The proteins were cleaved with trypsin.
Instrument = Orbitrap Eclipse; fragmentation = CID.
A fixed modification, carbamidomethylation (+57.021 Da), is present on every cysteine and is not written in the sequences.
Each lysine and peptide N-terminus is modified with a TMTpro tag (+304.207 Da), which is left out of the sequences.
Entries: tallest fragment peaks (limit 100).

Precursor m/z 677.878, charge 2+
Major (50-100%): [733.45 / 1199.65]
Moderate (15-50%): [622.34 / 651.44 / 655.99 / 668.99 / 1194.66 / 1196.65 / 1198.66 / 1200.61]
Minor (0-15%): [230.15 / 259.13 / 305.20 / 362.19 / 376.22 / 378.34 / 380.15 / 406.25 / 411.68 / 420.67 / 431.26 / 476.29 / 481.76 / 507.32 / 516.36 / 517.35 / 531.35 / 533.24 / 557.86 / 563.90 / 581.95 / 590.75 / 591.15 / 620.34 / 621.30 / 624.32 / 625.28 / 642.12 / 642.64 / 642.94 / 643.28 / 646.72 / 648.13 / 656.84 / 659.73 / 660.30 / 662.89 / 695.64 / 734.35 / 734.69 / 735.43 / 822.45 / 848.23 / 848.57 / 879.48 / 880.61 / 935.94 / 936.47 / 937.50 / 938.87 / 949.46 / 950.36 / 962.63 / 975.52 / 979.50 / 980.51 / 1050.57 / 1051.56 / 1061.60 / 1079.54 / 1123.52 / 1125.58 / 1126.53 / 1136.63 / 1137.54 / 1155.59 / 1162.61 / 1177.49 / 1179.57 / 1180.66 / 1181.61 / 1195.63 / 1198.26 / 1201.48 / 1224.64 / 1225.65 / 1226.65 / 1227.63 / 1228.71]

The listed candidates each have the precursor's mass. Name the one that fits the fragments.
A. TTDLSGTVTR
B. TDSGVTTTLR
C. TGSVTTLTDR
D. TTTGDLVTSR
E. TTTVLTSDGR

A. The b and y ion matches total 12 for A, 3 for B, 3 for C, 4 for D and 4 for E.

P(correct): 99%
Marked peaks:
259.13: y2-NH3
406.25: b1
476.29: y4
507.32: b2
620.34: y6
622.34: b3
733.45: y7
735.43: b4
822.45: b5
879.48: b6
949.46: y9
980.51: b7
1061.60: b8-H2O
1162.61: b9-H2O
1180.66: b9